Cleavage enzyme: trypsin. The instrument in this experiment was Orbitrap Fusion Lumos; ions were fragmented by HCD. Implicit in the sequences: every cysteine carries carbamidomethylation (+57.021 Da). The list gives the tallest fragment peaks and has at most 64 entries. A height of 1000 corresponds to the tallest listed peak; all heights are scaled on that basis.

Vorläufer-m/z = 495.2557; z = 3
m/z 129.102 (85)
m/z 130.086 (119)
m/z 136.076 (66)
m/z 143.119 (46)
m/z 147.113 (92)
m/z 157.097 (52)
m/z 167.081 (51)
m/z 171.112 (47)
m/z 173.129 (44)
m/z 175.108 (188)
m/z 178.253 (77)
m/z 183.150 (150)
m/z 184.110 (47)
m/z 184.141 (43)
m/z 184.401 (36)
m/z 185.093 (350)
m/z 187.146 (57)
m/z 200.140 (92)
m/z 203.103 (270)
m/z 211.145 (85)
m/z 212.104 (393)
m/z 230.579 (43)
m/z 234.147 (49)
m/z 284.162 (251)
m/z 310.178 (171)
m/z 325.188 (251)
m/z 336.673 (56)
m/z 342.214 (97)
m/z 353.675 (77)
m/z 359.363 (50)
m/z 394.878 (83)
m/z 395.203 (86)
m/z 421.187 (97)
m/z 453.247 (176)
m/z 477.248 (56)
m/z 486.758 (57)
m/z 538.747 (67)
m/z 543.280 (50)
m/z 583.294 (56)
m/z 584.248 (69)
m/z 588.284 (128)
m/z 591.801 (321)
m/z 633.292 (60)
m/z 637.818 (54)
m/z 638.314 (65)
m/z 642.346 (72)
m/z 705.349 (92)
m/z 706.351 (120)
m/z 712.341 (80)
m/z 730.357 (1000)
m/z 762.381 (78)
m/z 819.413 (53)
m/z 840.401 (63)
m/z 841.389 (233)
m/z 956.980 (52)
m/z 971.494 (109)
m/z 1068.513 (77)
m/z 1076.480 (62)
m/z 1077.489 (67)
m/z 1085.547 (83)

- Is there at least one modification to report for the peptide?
  No.

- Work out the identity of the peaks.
  * 147.113 = y1+ +K
* 310.178 = y2+ +Y
* 633.292 = y5+ +GHE
* 730.357 = y6+ +P
* 971.494 = y8+ +LQ
* 1085.547 = y9+ +N
* 543.280 = y9++
* 591.801 = y10++ +P
* 203.103 = b2+ +TT
* 129.102 = y1-H2O+
* 130.086 = y1-NH3+
* 712.341 = y6-H2O+
* 840.401 = y7-H2O+
* 841.389 = y7-NH3+
* 477.248 = y8-H2O++
* 1068.513 = y9-NH3+
* 583.294 = y10-NH3++
* 185.093 = b2-H2O+
* 284.162 = b3-H2O+
* 175.108 = a2+
* 184.110 = int PN-CO
* 212.104 = int PN
* 325.188 = int PNL
* 421.187 = int PGHE
* 453.247 = int PNLQ
* 584.248 = int PGHEY
* 136.076 = immonium Y

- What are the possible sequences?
  1) TTVPNLQPGHEYK | 99%